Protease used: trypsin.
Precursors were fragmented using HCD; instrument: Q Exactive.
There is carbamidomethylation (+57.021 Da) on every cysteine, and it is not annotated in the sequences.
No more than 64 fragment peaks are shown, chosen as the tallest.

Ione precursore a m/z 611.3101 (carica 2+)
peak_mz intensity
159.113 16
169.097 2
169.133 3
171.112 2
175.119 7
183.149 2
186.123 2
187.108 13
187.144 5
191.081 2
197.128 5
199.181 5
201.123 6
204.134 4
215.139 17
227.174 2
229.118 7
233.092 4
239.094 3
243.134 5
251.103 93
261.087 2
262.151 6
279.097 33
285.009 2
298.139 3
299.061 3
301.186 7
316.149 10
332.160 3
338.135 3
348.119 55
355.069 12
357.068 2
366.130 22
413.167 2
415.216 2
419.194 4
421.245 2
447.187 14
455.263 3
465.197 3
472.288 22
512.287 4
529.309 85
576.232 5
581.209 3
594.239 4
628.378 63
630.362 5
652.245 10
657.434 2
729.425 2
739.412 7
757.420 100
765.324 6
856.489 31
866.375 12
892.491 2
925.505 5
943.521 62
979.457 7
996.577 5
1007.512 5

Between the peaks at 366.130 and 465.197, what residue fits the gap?
A gap of 99.067 fits valine (V), residue mass 99.068.

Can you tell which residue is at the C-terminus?
Arginine (R).

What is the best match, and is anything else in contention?
DYSVEVGPLSR [confident, 99%]

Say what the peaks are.
159.113 (int. SV-CO); 169.097 (int. SV-H2O); 175.119 (y1); 187.108 (int. SV); 201.123 (int. LS); 229.118 (int. VE); 251.103 (a2); 261.087 (b2-H2O); 262.151 (y2); 279.097 (b2); 298.139 (int. SVE-H2O); 316.149 (int. SVE); 338.135 (a3); 348.119 (b3-H2O); 366.130 (b3); 415.216 (int. SVEV); 447.187 (b4-H2O); 455.263 (y4-NH3); 465.197 (b4); 472.288 (y4); 512.287 (y5-NH3); 529.309 (y5); 576.232 (b5-H2O); 594.239 (b5); 628.378 (y6); 739.412 (y7-H2O); 757.420 (y7); 856.489 (y8); 925.505 (y9-H2O); 943.521 (y9)

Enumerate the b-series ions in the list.
b2, b3, b4 and b5.